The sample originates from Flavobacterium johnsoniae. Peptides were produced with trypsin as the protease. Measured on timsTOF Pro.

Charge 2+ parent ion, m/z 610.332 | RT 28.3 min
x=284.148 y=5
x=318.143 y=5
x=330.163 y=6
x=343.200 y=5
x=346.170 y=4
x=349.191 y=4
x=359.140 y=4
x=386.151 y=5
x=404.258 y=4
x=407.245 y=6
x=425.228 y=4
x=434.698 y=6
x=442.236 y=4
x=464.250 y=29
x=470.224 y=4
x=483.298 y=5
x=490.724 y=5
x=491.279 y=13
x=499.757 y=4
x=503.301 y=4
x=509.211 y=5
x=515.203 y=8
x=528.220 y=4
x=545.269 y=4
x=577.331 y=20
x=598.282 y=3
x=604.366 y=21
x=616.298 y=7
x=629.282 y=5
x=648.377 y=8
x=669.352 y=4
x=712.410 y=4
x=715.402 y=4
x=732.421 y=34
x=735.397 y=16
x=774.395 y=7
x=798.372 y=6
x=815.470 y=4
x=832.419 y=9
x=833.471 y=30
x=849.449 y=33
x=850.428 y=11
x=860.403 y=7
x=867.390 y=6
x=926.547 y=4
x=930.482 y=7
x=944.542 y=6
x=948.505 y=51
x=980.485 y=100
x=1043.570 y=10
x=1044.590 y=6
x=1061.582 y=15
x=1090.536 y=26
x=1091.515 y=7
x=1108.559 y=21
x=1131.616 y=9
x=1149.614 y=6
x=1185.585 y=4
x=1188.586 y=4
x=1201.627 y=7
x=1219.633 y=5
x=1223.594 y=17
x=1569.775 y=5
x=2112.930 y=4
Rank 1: ASLDTQLSSAVK
Certainty: 0.99
Mods: none | Molecular formula: C51H90N14O20 | Bonds covered: 7 of 11 | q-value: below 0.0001 | Species: Flavobacterium johnsoniae | Measured neutral mass: 1218.649 Da | Residues the ladder does not order: A1-S2, S9-K12
Fragment annotation: y4 at 404.258; y5 at 491.279; y6 at 604.366; y7 at 732.421; y8 at 833.471; y9 at 948.505; y10 at 1061.582; b6 at 616.298; y7-NH3 at 715.402; y8-H2O at 815.470; y9-H2O at 930.482; y10-H2O at 1043.570; b5-H2O at 470.224; b6-H2O at 598.282; LDT internal at 330.163; TQL internal at 343.200
Likely interfering peptide: IQMNSAIGPYK (2+, m/z 611.32): y4 at 464.250; y5 at 577.331; y8 at 849.449; y9 at 980.485